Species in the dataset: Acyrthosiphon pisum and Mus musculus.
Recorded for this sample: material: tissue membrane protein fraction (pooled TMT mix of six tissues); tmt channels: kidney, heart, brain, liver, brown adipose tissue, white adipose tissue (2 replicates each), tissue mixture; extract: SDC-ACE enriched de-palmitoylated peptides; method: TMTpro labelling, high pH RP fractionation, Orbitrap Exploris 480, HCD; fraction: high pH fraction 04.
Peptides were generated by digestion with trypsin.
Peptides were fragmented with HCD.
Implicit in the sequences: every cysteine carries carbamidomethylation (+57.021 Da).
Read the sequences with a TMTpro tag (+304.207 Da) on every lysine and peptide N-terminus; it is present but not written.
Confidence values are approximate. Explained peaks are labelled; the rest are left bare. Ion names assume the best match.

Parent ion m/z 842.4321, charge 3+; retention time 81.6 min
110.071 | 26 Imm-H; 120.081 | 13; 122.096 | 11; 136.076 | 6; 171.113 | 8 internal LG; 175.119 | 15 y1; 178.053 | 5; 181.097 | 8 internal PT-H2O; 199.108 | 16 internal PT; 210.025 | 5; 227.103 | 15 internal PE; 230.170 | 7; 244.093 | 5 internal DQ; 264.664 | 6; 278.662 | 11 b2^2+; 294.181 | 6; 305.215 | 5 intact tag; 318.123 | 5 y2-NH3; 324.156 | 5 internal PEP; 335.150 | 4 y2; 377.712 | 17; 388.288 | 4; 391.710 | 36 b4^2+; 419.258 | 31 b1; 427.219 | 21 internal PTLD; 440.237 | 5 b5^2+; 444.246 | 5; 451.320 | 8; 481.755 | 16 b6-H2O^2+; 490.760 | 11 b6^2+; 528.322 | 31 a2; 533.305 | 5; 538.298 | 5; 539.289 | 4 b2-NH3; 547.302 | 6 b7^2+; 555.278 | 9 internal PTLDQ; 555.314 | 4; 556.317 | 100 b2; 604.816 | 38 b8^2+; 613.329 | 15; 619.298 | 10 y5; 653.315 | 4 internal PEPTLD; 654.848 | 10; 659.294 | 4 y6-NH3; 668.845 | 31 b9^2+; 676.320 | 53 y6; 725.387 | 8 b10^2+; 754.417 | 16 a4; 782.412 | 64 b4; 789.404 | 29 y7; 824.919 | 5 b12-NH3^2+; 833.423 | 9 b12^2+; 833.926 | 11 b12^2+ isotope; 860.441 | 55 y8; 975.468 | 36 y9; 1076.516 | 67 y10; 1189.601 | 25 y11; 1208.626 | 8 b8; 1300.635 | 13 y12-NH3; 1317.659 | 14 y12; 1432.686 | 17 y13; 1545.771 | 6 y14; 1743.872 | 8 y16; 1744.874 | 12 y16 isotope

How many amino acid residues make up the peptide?
The peptide is 20 residues long.

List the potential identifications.
NHPEPTLDQLTDALGGNLCR (secure)

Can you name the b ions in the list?
b1, b2, b4, b5, b6, b7, b8, b9, b10 and b12.

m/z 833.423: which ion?
The ion b12^2+ gives the peak at m/z 833.423; it corresponds to the first 12 residues (NHPEPTLDQLTD), charge 2+.